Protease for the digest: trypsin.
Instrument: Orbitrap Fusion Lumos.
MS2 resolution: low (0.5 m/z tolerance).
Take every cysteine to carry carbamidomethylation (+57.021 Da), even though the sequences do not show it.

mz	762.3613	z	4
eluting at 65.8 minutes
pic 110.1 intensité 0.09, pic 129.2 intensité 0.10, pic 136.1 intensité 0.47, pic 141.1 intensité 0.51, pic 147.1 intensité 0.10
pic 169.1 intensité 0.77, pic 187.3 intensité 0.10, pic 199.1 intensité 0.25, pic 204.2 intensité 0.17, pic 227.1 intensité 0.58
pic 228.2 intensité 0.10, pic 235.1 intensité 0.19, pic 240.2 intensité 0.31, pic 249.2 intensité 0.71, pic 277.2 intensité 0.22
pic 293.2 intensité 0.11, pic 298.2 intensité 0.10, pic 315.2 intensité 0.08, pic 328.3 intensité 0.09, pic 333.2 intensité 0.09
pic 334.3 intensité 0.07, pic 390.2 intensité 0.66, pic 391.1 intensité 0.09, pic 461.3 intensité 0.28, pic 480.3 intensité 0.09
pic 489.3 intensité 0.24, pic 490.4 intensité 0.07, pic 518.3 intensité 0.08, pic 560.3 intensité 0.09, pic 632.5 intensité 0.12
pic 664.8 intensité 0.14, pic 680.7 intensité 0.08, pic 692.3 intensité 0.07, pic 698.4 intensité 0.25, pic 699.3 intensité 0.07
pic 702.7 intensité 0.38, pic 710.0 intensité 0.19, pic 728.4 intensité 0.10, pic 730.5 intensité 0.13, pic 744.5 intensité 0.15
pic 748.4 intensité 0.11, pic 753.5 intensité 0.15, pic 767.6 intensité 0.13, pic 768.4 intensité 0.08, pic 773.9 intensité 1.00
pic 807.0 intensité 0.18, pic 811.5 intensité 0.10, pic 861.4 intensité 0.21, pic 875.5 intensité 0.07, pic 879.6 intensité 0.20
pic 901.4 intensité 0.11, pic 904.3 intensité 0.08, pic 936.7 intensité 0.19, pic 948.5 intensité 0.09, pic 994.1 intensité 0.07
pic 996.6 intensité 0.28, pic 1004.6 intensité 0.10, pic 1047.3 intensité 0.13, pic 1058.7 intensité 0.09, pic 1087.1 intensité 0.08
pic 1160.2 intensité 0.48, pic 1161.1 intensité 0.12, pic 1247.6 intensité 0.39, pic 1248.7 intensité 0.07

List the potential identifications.
#1 APAPEYVPETPHHSDWQRPSFHFEGK, 0.99

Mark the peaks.
110.1 is imm(H); 129.2 is y1-H2O; 136.1 is imm(Y); 141.1 is a2; 147.1 is y1; 169.1 is b2; 204.2 is y2; 240.2 is b3; 333.2 is y3; 480.3 is y4; 632.5 is y15+++; 664.8 is y16+++; 710.0 is y11++; 728.4 is b7; 748.4 is b14-H2O++; 767.6 is y12++; 773.9 is y19+++; 807.0 is y20+++; 861.4 is y21+++; 879.6 is y14++; 904.3 is y22+++; 936.7 is y23+++; 948.5 is y8; 996.6 is y16++; 1047.3 is y17++; 1160.2 is y19++

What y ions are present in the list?
y1, y2, y3, y4, y8, y11, y12, y14, y15, y16, y17, y19, y20, y21, y22 and y23.

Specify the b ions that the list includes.
b2, b3 and b7.

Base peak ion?
Assignment for m/z 773.9: y19+++, i.e. the last 19 residues (PETPHHSDWQRPSFHFEGK), charge 3+.